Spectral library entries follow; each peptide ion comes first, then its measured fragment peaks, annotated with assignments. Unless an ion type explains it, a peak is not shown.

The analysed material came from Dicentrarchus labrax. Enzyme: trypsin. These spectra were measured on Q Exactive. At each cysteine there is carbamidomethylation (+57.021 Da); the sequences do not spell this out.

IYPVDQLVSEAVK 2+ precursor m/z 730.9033
129.102	19	y1-H2O
130.086	16	y1-NH3
136.076	89	Imm-Y
147.113	26	y1
169.133	100	PV-CO internal
197.128	47	PV internal
244.093	10	DQ internal
246.181	10	y2
249.160	85	a2
277.154	21	b2
312.155	34	PVD internal
317.218	12	y3
357.176	12	DQL internal
387.187	7	VSEA internal
428.250	8	y4-H2O
440.214	24	PVDQ internal
446.260	7	y4
456.245	8	VDQL internal
533.293	35	y5
553.298	24	PVDQL internal
592.829	59	y11^2+
632.361	44	y6
652.366	17	PVDQLV internal
674.361	7	y12^2+
745.444	27	y7
856.478	9	y8-NH3
873.505	20	y8
988.530	97	y9
1087.598	30	y10
1184.651	56	y11
Confidence in the match: confident

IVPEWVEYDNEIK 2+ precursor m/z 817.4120
129.102	33	y1-H2O
130.087	30	y1-NH3
136.076	45	Imm-Y
147.113	25	y1
159.092	40	Imm-W
169.134	10	VP-CO internal
185.165	40	a2
197.129	10	VP internal
199.108	71	PE-CO internal
213.160	16	b2
227.103	100	PE internal
230.077	11	DN internal
260.197	15	y2
413.182	44	PEW internal
503.283	16	y4
512.250	22	VPEW internal
618.308	24	y5
711.333	31	y11^2+
781.368	33	y6
910.414	59	y7
1009.482	44	y8
1195.566	59	y9
1324.606	17	y10
1421.658	17	y11
Confidence in the match: confident

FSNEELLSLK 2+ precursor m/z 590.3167
84.045	5	Imm-E-H2O
84.081	5	Imm-K-NH3
86.097	24	Imm-L/I
87.056	8	Imm-N
102.055	8	Imm-E
120.081	100	Imm-F
129.102	8	y1-H2O
130.086	4	y1-NH3
147.113	7	y1
207.113	20	a2
235.108	8	b2
244.093	5	NE internal
260.197	4	y2
332.127	5	b3-NH3
343.208	6	y6-NH3^2+
347.229	15	y3
460.313	9	y4
573.396	8	y5
702.439	8	y6
831.482	6	y7
945.524	8	y8
1032.556	7	y9
Confidence in the match: confident